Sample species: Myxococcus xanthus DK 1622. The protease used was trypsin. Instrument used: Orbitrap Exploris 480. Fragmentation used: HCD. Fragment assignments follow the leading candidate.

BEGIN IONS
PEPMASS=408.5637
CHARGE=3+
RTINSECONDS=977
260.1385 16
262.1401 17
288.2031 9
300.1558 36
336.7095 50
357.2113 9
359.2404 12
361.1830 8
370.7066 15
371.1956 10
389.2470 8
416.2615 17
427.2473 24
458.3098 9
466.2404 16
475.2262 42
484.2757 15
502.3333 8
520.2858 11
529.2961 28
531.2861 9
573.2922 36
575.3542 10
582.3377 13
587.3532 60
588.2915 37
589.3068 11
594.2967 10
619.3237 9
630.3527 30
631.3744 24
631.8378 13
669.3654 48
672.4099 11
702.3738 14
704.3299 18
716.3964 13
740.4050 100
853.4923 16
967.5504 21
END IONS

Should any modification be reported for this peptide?
None to report.

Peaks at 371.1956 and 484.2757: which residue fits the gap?
A gap of 113.0801 fits leucine or isoleucine (L/I), residue mass 113.0841.

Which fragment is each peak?
m/z 300.1558: b3
m/z 370.7066: y7^2
m/z 371.1956: b4
m/z 427.2473: y8^2
m/z 484.2757: b5
m/z 520.2858: y10^2
m/z 582.3377: y5
m/z 669.3654: y6
m/z 740.4050: y7
m/z 853.4923: y8

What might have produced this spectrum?
ALDAIASGHLQK (99%)

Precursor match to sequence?
Since the calculated m/z is 408.5629, the error works out to +1.9 ppm.

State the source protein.
isochorismate synthase (MXAN_3527, Q1D6K2), residues 185 to 196.